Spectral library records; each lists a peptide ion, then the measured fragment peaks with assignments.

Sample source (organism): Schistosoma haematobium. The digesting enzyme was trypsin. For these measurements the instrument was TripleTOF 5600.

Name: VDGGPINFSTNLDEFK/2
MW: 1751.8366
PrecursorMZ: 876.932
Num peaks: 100
120.080 11 imm(F)
127.087 5
129.103 9 y_1-H2O
130.087 6 y_1-NH3
147.113 10 y_1
155.080 6
159.090 4
183.148 20 internal PI-CO
211.143 6 internal PI
212.103 7 internal GGP
215.103 5 b_2
227.105 6
228.133 7 internal IN
230.075 9
234.122 7
240.171 7
245.079 7 internal DE
262.121 6 internal NF
268.167 6 internal GPI
283.141 6
294.181 34 y_2
296.125 4
297.192 7
299.136 4
301.150 6 a_4
309.123 6
311.137 5 b_4-H2O
314.135 7
325.189 17 internal PIN
326.168 4
327.130 10 internal DGGP
329.146 7 b_4
358.163 7 internal LDE
380.194 6
394.212 11
397.208 7
405.217 19 y_3-H2O
408.189 4 b_5-H2O
412.222 21
422.207 8
423.223 17 y_3
426.205 6 b_5
432.191 5
440.214 25
494.271 4
500.223 6
509.237 7
511.289 24 a_6
518.227 5
520.245 6 y_4-H2O
521.277 5 b_6-H2O
531.248 5
537.233 8
538.253 38 y_4
539.287 16 b_6
554.263 5
563.284 4
608.304 6
636.304 8 b_7-NH3
642.292 5
651.333 16 y_5
651.353 12
653.330 9 b_7
660.287 6
677.329 6
684.290 4
701.326 5
748.349 4 y_6-NH3
765.380 20 y_6
766.364 5
783.369 5 b_8-NH3
800.395 4 b_8
800.416 5
866.433 28 y_7
935.446 5 y_8-H2O
953.462 85 y_8
954.419 6
955.449 4
1100.486 5
1100.531 77 y_9
1100.573 4
1102.557 6
1197.520 6
1197.544 7 y_10-NH3
1197.582 7 b_12-H2O
1214.526 4
1214.550 16
1214.581 100 y_10
1215.509 4
1216.550 8
1327.664 13 y_11
1329.631 5
1338.643 5
1424.714 23 y_12
1424.737 5
1481.720 5 y_13
1538.763 5 y_14
1653.782 6 y_15
1735.847 10
1752.855 92 precursor
Estimated probability: 0.99

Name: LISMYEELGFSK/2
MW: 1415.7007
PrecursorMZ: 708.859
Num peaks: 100
102.056 1 imm(E)
104.052 1 imm(M)
110.071 2
120.081 6 imm(F)
129.102 3 y_1-H2O
136.076 6 imm(Y)
143.082 3
147.111 2 y_1
159.091 2
175.117 1
191.085 3 internal SM-CO
197.129 1
199.180 27 a_2
201.122 2 internal IS
215.139 2 internal EL-CO
216.132 2 y_2-H2O
219.081 3 internal SM
225.119 1
227.176 16 b_2
228.133 1
233.166 1
234.144 7 y_2
235.115 2
241.078 1
242.148 1
243.133 1 internal EL
259.092 2 internal EE
261.163 1
265.116 3 internal YE-CO
267.117 2 internal MY-CO
272.171 1
293.113 6 internal YE
295.112 1 internal MY
296.198 7 b_3-H2O
300.156 2 internal ELG
307.141 1
314.156 2
314.208 10 b_3
321.128 1
348.155 3
354.164 3 internal EEL-H2O
369.249 1
372.175 2 internal EEL
381.213 6 y_3
382.145 4 internal SMY
411.182 1
420.229 1 y_4-H2O
422.156 5 internal YEE
424.154 2 internal MYE
427.240 2 b_4-H2O
438.237 16 y_4
447.222 1 internal ELGF
452.253 1
461.239 2
493.180 1
495.231 1 internal ISMY
507.261 1
511.185 2 internal SMYE
527.307 1
535.245 2
551.317 12 y_5
553.206 1
612.241 1
640.229 3
656.318 1
656.351 2
662.347 1 y_6-H2O
663.349 2
680.362 8 y_6
680.386 2
735.303 1
753.325 2
755.415 1
755.434 1
791.402 2 y_7-H2O
809.364 1
809.407 13 y_7
810.329 1
810.350 1
866.395 1 b_7
913.438 1
972.448 7
972.474 24 y_8
973.423 1
974.509 1
1103.458 1
1103.511 11 y_9
1103.570 1
1172.542 3 y_10-H2O
1190.476 4
1190.531 1
1190.542 100 y_10
1191.497 4
1192.607 1
1193.529 2
1303.631 2 y_11
1303.667 1
1304.602 1
1398.698 2
1415.693 2
Estimated probability: 0.99

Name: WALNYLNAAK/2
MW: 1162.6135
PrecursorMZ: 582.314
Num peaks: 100
110.073 7
120.080 14
129.101 12 y_1-H2O
130.065 19
130.084 7 y_1-NH3
132.080 15
136.077 13 imm(Y)
147.113 7 y_1
158.095 13
159.092 51 imm(W)
170.058 12
170.071 7
175.121 8
187.083 6
187.144 8
197.129 6
199.182 7
201.124 10 y_2-NH3
213.102 19
215.140 10
218.152 11 y_2
228.133 20
229.120 7
230.128 42 a_2
241.100 20
250.118 10
258.122 61 b_2
278.118 6
280.168 7
289.192 13 y_3
297.160 9
298.178 7
299.171 11 internal ALN
312.158 6
326.185 10
342.201 7
371.211 9 b_3
383.230 6
386.201 9 y_4-NH3
391.200 20 internal LNY
403.231 22 y_4
463.234 6
470.235 6
485.284 20
516.321 24 y_5
517.311 6
529.313 12
565.291 7
573.820 7
576.278 12
577.638 7
629.286 8
638.338 9
646.319 7
648.307 8 b_5
659.378 7
672.335 8
679.372 32 y_6
679.396 9
726.366 7
742.381 6
754.386 7
759.373 8
760.416 7
776.402 7 y_7-NH3
793.416 62 y_7
793.439 16
794.391 9
804.405 7
823.421 15
835.486 6
843.473 9
844.454 9
871.420 10
889.493 6 y_8-NH3
906.468 10
906.507 100 y_8
906.535 15
907.489 47
908.468 7
934.526 11
937.410 14
938.430 9
951.492 8
956.555 7
964.539 9
977.493 6
977.530 16 y_9
977.560 57
979.537 7
1034.528 6
1146.600 53
1163.590 13
1163.623 49 precursor
1165.544 6
1203.586 6
1317.717 24
1517.834 9
1531.800 11
1632.878 9
Estimated probability: 0.99

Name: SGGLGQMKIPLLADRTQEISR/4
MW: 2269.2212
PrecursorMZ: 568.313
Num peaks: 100
110.071 4
117.065 3 a_2
120.082 3
129.103 12
136.077 11
143.116 3
145.060 6 b_2
158.092 3 y_1-NH3
175.120 5 y_1
183.147 5
185.164 9
186.089 3 internal GQ
201.125 3 internal IS
202.082 5 b_3
211.141 5
213.159 3
217.136 3
233.090 6
245.128 4 y_2-NH3
250.121 4
255.145 5
260.142 7 internal MK
261.089 3
272.170 6
274.185 4
278.113 23
287.172 8 a_4
301.129 3
315.166 4 b_4
316.135 2
317.130 4 internal GQM
375.236 7 y_3
385.252 6
385.268 3
392.131 4
401.189 3
409.157 6
482.239 3 b_6-H2O
494.250 3 y_8-NH3++
500.230 7
500.256 3 b_6
514.293 11
514.317 5
558.313 5
585.314 3
595.339 5
613.289 4
613.309 4
613.348 10
613.372 48
631.286 6 b_7
691.381 3 b_14++
714.411 5
726.431 5
726.460 19
733.386 7 y_6
752.394 3
752.414 3
759.390 10 b_8
776.380 3
786.425 3
823.437 4
844.476 3 a_9
854.470 3 b_9-H2O
857.490 23
858.477 6
872.425 3
872.468 22 b_9
877.487 11 y_15-NH3++
889.489 9 y_7
969.528 4 b_10
971.541 4
987.501 4 y_8-NH3
990.572 8
996.559 3
1004.518 3 y_8
1015.514 3
1058.531 4 y_9-NH3
1061.566 4
1061.606 10
1062.625 4
1075.551 22 y_9
1082.622 3 b_11
1135.618 6 precursor++
1171.614 5 y_10-NH3
1188.635 37 y_10
1198.678 4
1301.729 23 y_11
1381.737 3 b_14
1398.777 100 y_12
1489.785 21
1511.872 9 y_13
1602.871 6
1639.967 8 y_14
1640.997 3
1770.996 6 y_15
1956.073 14 y_17
2069.162 4 y_18
2126.192 16 y_19
2183.216 17 y_20
Estimated probability: 0.99